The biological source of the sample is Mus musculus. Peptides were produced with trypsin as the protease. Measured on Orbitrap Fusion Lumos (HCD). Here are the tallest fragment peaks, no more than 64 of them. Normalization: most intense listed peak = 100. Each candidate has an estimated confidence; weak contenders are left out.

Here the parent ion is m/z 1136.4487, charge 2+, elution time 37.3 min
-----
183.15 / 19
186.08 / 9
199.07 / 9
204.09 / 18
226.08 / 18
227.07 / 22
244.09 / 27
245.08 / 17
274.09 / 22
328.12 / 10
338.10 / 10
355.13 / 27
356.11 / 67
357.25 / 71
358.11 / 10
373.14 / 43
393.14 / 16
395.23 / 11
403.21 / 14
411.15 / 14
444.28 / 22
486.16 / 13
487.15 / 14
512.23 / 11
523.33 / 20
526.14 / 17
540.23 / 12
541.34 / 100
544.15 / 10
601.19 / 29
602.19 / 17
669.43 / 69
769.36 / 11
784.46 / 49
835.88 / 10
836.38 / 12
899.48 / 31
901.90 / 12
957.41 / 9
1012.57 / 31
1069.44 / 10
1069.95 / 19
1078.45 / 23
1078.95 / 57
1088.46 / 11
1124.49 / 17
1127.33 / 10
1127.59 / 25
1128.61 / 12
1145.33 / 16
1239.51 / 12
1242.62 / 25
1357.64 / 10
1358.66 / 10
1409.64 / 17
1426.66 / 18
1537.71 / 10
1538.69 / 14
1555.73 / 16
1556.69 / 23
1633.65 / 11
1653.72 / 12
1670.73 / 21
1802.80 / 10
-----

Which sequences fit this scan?
QDEMDES[Phospho]DDDLDDKPSPIK
Est. probability: 0.99

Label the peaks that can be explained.
541.34 y5 | 357.25 y3 | 669.43 y6 | 356.11 b3-NH3 | 784.46 y7 | 373.14 b3 | 1012.57 y9 | 899.48 y8 | 601.19 b5-H2O | 355.13 b3-H2O | 244.09 b2 | 1242.62 y11 | 1127.59 y10 | 444.28 y4 | 227.07 b2-NH3 | 1670.73 y15-H3PO4 | 523.33 y5-H2O | 226.08 b2-H2O | 245.08 int DE | 487.15 b4-NH3 | 486.16 b4-H2O | 836.38 y15-H3PO4^2 iso1 | 395.23 int PSPI | 1358.66 y12 iso1 | 835.88 y15-H3PO4^2 | 1357.64 y12

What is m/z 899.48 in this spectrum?
The signal at m/z 899.48 is annotated y8: the last 8 residues (DDKPSPIK), charge 1+.

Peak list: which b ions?
b2 and b3.

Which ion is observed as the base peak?
The peak at m/z 541.34 belongs to y5, i.e. the last 5 residues (PSPIK), charge 1+.